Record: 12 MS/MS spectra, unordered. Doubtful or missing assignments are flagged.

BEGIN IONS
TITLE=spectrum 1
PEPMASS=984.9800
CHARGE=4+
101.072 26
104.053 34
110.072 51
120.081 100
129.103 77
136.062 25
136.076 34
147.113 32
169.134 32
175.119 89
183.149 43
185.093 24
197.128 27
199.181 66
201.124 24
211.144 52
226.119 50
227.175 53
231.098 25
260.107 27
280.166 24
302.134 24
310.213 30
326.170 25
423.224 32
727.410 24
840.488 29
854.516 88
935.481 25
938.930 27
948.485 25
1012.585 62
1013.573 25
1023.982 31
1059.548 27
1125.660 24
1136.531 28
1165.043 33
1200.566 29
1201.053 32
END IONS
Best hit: MQPASRS(+79.97)PAM(+15.99)SSLTPAHSPGSFSNSTVIGTPTSAPILR isolated at M+2 [0.15]; else MQPASRSPAM(+15.99)SSLTPAHS(+79.97)PGSFSNSTVIGTPTSAPILR isolated at M+2 [0.10]; else MQPASRSPAM(+15.99)SSLT(+79.97)PAHSPGSFSNSTVIGTPTSAPILR isolated at M+2 [0.10]; else MQPASRSPAM(+15.99)SSLTPAHSPGSFSNST(+79.97)VIGTPTSAPILR isolated at M+2 [0.05]
The doubt is over which residue is modified.
Labelled peaks (best match): 175.12 y1; 854.52 y8; 1012.59 y10; 1125.66 y11; 260.11 b2; 101.07 immonium Q; 104.05 immonium M; 110.07 immonium H; 120.08 immonium F

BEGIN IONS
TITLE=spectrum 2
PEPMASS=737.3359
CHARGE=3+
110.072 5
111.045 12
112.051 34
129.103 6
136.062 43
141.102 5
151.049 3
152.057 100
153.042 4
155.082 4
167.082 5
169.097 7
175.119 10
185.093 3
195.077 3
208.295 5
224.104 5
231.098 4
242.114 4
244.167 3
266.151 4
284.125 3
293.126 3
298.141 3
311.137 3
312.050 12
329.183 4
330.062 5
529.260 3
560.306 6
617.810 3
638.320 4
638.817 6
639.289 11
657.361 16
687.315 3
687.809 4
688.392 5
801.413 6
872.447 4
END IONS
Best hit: QPS(+79.97)PRQEQQMRPYQEAR isolated at M+1 [0.30]; else QPSPRQEQQMRPY(+79.97)QEAR isolated at M+1 [0.10]
The doubt is over which residue is modified.
Labelled peaks (best match): 175.12 y1

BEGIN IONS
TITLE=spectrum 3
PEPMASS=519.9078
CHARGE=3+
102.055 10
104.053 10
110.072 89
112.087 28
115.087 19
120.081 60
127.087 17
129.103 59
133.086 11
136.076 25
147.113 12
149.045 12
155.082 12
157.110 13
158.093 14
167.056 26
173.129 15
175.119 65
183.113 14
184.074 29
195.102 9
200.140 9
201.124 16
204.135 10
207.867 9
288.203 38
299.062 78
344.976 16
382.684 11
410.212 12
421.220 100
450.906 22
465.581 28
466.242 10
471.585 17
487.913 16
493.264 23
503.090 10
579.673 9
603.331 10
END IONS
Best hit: RM(+15.99)TS(+79.97)PERWEIR isolated at M+1 [0.45]; else RM(+15.99)T(+79.97)SPERWEIR isolated at M+1 [0.20]
The doubt is over which residue is modified.
Labelled peaks (best match): 175.12 y1; 288.20 y2; 603.33 y4; 493.26 y7 2+; 157.11 y1-H2O; 158.09 y1-NH3; 102.06 immonium E; 104.05 immonium M; 112.09 immonium R-NH3

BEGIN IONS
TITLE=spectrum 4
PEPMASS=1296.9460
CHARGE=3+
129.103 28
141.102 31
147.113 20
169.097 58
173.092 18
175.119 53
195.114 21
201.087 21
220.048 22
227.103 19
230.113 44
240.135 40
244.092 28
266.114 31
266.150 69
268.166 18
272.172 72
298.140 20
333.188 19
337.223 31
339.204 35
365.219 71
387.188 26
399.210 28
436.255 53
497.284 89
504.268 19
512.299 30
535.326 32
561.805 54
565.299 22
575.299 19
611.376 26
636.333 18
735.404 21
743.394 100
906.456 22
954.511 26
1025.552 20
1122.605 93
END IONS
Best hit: AEPPAVAVSVPSEVRDSLQQADES(+79.97)PEAAAYPAAVEEK isolated at M+1 [0.50]; else AEPPAVAVSVPS(+79.97)EVRDSLQQADESPEAAAYPAAVEEK isolated at M+1 [0.15]; else AEPPAVAVS(+79.97)VPSEVRDSLQQADESPEAAAYPAAVEEK isolated at M+1 [0.15]; else AEPPAVAVSVPSEVRDS(+79.97)LQQADESPEAAAYPAAVEEK isolated at M+1 [0.10]
The doubt is over which residue is modified.
Protein: AMP-activated protein kinase glycogen-binding domain-containing protein (NCU03870, V5IM39)
Organism: Neurospora crassa
Labelled peaks (best match): 147.11 y1; 504.27 y4; 575.30 y5; 743.39 y7; 906.46 y8; 201.09 b2; 298.14 b3; 565.30 b6; 636.33 b7; 735.40 b8; 129.10 y1-H2O; 387.19 y3-H2O; 173.09 a2; 240.14 internal PAA; 266.15 internal PPA; 268.17 internal PAV; 339.20 internal PAVA; 365.22 internal PPAV; 436.26 internal PPAVA; 535.33 internal PPAVAV

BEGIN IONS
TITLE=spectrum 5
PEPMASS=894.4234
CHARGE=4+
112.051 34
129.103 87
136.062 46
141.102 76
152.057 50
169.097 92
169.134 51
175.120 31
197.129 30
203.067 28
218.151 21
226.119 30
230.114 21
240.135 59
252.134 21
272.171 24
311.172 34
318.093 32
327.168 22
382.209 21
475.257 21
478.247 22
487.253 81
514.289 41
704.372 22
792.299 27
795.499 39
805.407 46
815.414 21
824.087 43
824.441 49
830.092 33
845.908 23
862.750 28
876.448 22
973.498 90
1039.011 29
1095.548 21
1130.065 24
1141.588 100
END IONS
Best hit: SDDSTTNAPAAAAAS(+79.97)PTPAAEKEVVPAPATTQAGEAK isolated at M+1 [0.55]; else SDDSTTNAPAAAAASPT(+79.97)PAAEKEVVPAPATTQAGEAK isolated at M+1 [0.30]
The doubt is over which residue is modified.
Protein: PWWP domain-containing protein (crf4-3, Q7SH45)
Organism: Neurospora crassa
Labelled peaks (best match): 218.15 y2; 475.26 y5; 805.41 y8; 876.45 y9; 973.50 y10; 487.25 y10 2+; 1141.59 y12; 203.07 b2; 318.09 b3; 792.30 b8; 129.10 y1-H2O; 478.25 y10-H2O 2+; 240.14 internal APA; 311.17 internal APAA; 382.21 internal PAAAA

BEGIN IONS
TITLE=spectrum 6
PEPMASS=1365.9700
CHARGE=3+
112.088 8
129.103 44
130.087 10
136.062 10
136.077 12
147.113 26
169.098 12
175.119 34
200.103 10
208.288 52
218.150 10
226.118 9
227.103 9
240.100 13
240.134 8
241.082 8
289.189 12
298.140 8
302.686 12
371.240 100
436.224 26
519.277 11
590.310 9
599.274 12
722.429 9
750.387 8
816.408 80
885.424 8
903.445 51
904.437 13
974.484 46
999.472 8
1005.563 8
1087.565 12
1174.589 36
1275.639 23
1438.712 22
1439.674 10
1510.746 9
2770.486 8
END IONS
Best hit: TLRPGSKTSISSGSIAQAS(+79.97)TYSGS(+79.97)TAYTSIASPEATEAAK isolated at M+1 [0.10]; else TLRPGSKTSISSGSIAQAS(+79.97)TYS(+79.97)GSTAYTSIASPEATEAAK isolated at M+1 [0.10]; else TLRPGSKTSISSGS(+79.97)IAQAS(+79.97)TYSGSTAYTSIASPEATEAAK isolated at M+1 [0.05]; else TLRPGSKTSISSGSIAQAS(+79.97)T(+79.97)YSGSTAYTSIASPEATEAAK isolated at M+1 [0.05]
The doubt is over which residue is modified.
Labelled peaks (best match): 147.11 y1; 218.15 y2; 289.19 y3; 519.28 y5; 590.31 y6; 816.41 y8; 903.45 y9; 974.48 y10; 1087.57 y11; 1174.59 y12; 1275.64 y13; 1438.71 y14; 371.24 b3; 129.10 y1-H2O; 130.09 y1-NH3; 885.42 y9-H2O; 722.43 b7-H2O; 200.10 internal AQ; 227.10 internal PE; 298.14 internal PEA; 112.09 immonium R-NH3; 136.08 immonium Y

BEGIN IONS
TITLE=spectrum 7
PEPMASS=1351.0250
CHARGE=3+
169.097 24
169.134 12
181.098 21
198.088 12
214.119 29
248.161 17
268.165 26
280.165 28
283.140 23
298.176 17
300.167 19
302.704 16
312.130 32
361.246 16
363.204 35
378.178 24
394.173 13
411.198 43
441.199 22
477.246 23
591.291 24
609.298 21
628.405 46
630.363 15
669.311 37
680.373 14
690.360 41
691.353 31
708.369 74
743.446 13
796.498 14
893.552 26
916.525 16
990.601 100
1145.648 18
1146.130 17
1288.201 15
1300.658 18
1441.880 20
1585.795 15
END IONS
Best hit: VNS(+79.97)QPTVPVEDLDPSTPGPEPFSHPLVAAPPPAPAVITK isolated at M+2 [0.75]; else VNSQPT(+79.97)VPVEDLDPSTPGPEPFSHPLVAAPPPAPAVITK isolated at M+2 [0.10]
The doubt is over which residue is modified.
Protein: Ubiquitin carboxyl-terminal hydrolase (NCU08378, V5IQ34)
Organism: Neurospora crassa
Labelled peaks (best match): 248.16 y2; 361.25 y3; 628.41 y6; 796.50 y8; 893.55 y9; 990.60 y10; 1441.88 y15; 1145.65 y23 2+; 1288.20 y26 2+; 214.12 b2; 283.14 b3-H3PO4; 411.20 b4-H3PO4; 609.30 b6-H3PO4; 708.37 b7-H3PO4; 169.10 internal AP; 268.17 internal PAV; 280.17 internal PTV-H2O; 298.18 internal PTV; 363.20 internal APPP; 441.20 internal PVED; 669.31 internal PVEDLD

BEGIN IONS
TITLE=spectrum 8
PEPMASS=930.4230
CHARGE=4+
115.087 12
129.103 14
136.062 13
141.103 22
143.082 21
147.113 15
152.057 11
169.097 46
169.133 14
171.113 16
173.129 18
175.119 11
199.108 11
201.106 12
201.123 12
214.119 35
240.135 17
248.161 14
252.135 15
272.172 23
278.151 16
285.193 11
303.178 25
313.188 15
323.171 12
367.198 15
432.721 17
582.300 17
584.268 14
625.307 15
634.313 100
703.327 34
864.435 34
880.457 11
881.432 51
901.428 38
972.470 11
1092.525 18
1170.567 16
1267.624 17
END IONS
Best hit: SLGDASAPATS(+79.97)PTPDSGS(+79.97)PVIAAAPAPPTAPTPNDETK isolated at M+2 [0.10]; else SLGDAS(+79.97)APATS(+79.97)PTPDSGSPVIAAAPAPPTAPTPNDETK isolated at M+2 [0.10]; else SLGDAS(+79.97)APATSPTPDSGS(+79.97)PVIAAAPAPPTAPTPNDETK isolated at M+2 [0.10]; else SLGDASAPATS(+79.97)PT(+79.97)PDSGSPVIAAAPAPPTAPTPNDETK isolated at M+2 [0.05]
The doubt is over which residue is modified.
Labelled peaks (best match): 147.11 y1; 248.16 y2; 703.33 y6; 901.43 y8; 972.47 y9; 1170.57 y11; 1267.62 y12; 634.31 y12 2+; 201.12 b2; 129.10 y1-H2O; 625.31 y12-H2O 2+; 240.14 b3-H2O; 584.27 b7-H2O; 173.13 a2; 214.12 internal AAA; 367.20 internal APPT

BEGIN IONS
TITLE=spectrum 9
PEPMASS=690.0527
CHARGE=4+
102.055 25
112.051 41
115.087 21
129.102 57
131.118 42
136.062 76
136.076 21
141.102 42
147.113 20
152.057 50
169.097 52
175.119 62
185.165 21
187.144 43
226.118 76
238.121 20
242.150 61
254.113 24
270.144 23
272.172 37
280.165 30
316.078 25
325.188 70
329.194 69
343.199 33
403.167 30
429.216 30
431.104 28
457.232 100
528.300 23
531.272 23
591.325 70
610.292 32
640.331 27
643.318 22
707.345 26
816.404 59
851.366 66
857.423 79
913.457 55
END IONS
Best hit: LQTIPATEEASKPSGMET(+79.97)PPDS(+79.97)PGR isolated at M+1 [0.75]
Labelled peaks: 175.12 y1; 329.19 y3; 403.17 y7 2+; 242.15 b2; 343.20 b3; 610.29 y6-H3PO4; 707.35 y7-H3PO4; 325.19 b3-H2O; 270.14 internal PAT; 102.06 immonium E

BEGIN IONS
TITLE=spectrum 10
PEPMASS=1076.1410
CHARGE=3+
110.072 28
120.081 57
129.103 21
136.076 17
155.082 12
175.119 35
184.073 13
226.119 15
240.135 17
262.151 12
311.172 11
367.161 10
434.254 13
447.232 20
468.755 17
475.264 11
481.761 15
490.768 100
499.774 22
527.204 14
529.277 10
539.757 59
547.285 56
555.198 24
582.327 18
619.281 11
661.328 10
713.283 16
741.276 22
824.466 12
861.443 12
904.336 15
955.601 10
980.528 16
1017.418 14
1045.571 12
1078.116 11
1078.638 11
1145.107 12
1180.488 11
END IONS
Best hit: MNGDHWYLYITSPTSSLT(+79.97)PPRT(+79.97)PTSSR isolated at M+1 [0.30]; else MNGDHWYLYITS(+79.97)PTSSLTPPRT(+79.97)PTSSR isolated at M+1 [0.20]; else MNGDHWYLYITSPTSS(+79.97)LTPPRT(+79.97)PTSSR isolated at M+1 [0.10]; else MNGDHWYLYITSPTS(+79.97)SLTPPRT(+79.97)PTSSR isolated at M+1 [0.10]
The doubt is over which residue is modified.
Labelled peaks (best match): 175.12 y1; 262.15 y2; 547.29 y5; 539.76 y9 2+; 555.20 b5; 741.28 b6; 904.34 b7; 1017.42 b8; 1180.49 b9; 529.28 y5-H2O; 980.53 y9-H3PO4; 490.77 y9-H3PO4 2+; 527.20 a5; 713.28 a6; 110.07 immonium H; 136.08 immonium Y

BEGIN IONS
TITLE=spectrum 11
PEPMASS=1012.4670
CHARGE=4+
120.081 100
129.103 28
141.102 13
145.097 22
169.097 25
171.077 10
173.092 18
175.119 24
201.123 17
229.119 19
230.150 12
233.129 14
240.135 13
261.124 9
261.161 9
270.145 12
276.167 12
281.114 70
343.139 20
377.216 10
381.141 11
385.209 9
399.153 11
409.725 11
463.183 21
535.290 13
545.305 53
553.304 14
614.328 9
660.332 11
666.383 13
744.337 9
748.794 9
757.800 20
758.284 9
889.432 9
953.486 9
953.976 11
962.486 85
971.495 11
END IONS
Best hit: TAPAPS(+79.97)SIITSAPYSDLTETLTKSPTSSSSSSTS(+79.97)PATTR isolated at M+1 [0.10]; else TAPAPSS(+79.97)IITSAPYSDLTETLTKSPTSSSSSSTS(+79.97)PATTR isolated at M+1 [0.10]; else TAPAPSSIITSAPYSDLTETLTKS(+79.97)PTSSSSSSTS(+79.97)PATTR isolated at M+1 [0.10]; else TAPAPSSIITS(+79.97)APYSDLTETLTKSPTSSSSSSTS(+79.97)PATTR isolated at M+1 [0.05]
The doubt is over which residue is modified.
Labelled peaks (best match): 175.12 y1; 276.17 y2; 377.22 y3; 545.31 y5; 173.09 b2; 270.15 b3; 614.33 y6-H3PO4; 889.43 y9-H3PO4; 145.10 a2; 240.14 internal APA; 463.18 internal PYSD

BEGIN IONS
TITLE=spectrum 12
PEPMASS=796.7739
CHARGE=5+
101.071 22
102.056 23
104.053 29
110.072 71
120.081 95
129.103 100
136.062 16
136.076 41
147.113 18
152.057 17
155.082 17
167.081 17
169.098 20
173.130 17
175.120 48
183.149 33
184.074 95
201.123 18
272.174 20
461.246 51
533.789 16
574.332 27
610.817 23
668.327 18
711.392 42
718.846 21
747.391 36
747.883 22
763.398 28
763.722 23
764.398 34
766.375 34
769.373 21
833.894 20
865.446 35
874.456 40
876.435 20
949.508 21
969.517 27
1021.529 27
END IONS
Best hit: KPAPGADEVMTGISHPYPS(+79.97)PTVETTDAQFYHISAQR isolated at M+1 [0.60]; else KPAPGADEVMTGISHPYPSPT(+79.97)VETTDAQFYHISAQR isolated at M+1 [0.10]; else KPAPGADEVMTGISHPY(+79.97)PSPTVETTDAQFYHISAQR isolated at M+1 [0.05]; else KPAPGADEVMTGIS(+79.97)HPYPSPTVETTDAQFYHISAQR isolated at M+1 [0.05]
The doubt is over which residue is modified.
Protein: Zn(2)-C6 fungal-type domain-containing protein (NCU04827, Q7S6K8)
Organism: Neurospora crassa
Labelled peaks (best match): 175.12 y1; 461.25 y4; 574.33 y5; 711.39 y6; 874.46 y7; 1021.53 y8; 610.82 y10 2+; 668.33 y11 2+; 718.85 y12 2+; 769.37 y13 2+; 833.89 y14 2+; 766.38 b8; 865.45 b9; 876.44 b17 2+; 155.08 internal PG; 169.10 internal PA; 173.13 internal IS-CO; 201.12 internal IS; 101.07 immonium Q; 102.06 immonium E; 104.05 immonium M; 110.07 immonium H; 120.08 immonium F; 136.08 immonium Y

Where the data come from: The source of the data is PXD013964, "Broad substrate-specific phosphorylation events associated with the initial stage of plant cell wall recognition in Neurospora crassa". Sample: Neurospora crassa. The proteins underwent trypsin digestion. For these measurements the instrument was Q Exactive.